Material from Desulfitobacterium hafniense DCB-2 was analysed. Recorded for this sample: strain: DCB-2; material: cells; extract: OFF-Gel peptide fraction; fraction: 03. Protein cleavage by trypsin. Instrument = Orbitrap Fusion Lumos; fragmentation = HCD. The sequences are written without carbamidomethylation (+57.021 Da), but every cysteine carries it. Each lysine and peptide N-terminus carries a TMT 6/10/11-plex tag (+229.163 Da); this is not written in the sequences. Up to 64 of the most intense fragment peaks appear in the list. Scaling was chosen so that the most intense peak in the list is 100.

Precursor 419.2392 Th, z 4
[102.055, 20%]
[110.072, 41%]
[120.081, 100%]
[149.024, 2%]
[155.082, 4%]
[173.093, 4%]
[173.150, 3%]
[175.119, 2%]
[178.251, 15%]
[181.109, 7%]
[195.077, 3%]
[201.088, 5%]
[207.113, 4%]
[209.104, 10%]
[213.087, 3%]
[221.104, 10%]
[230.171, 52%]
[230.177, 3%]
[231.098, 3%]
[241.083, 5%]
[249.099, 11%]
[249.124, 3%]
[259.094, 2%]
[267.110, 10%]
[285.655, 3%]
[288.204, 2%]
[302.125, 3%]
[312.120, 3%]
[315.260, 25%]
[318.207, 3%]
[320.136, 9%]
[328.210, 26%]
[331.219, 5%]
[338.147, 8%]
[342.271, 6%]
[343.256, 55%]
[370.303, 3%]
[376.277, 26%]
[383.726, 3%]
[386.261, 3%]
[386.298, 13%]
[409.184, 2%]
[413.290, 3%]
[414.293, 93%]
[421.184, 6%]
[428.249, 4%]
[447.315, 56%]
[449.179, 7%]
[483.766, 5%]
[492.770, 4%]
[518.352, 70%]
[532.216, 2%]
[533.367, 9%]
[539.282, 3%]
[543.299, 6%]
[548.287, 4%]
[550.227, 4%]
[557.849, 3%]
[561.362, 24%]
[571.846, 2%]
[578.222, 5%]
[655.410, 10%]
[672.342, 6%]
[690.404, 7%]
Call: IAFEEAEHAAK (prob. 0.99)
Modifications: only the fixed ones
Formula: C70[13C]8H122N16[15N]2O22
Theoretical neutral mass: 1672.9190 Da
Intensity explained: 85%
Bonds covered: 9 of 10
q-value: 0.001
Protein match: Rubrerythrin (Dhaf_4567, B8FWS0)
Order not fixed by the main ion series: A6-E7
Matched peaks:
| m/z | ion |
|---|---|
| 120.08 | imm(F) |
| 414.29 | b2 |
| 518.35 | y3 |
| 447.32 | y2 |
| 343.26 | b1 |
| 230.17 | intact tag |
| 110.07 | imm(H) |
| 328.21 | y4(2+) |
| 376.28 | y1 |
| 315.26 | a1 |
| 561.36 | b3 |
| 102.06 | imm(E) |
| 386.30 | a2 |
| 249.10 | internal EH-H2O |
| 655.41 | y4 |
| 209.10 | internal HA |
| 267.11 | internal EH |
| 533.37 | a3 |
| 320.14 | internal AEH-H2O |
| 338.15 | internal AEH |
| 690.40 | b4 |
| 181.11 | internal HA-CO |
| 241.08 | internal EE-H2O |
| 201.09 | internal EA |
| 483.77 | y7-H2O(2+) |
| 173.09 | internal EA-CO |
| 548.29 | y8-H2O(2+) |
| 492.77 | y7(2+) |
| 428.25 | y6(2+) |
| 383.73 | y5-H2O(2+) |
| 231.10 | internal EE-CO |
| 409.18 | internal AEHA |
| 259.09 | internal EE |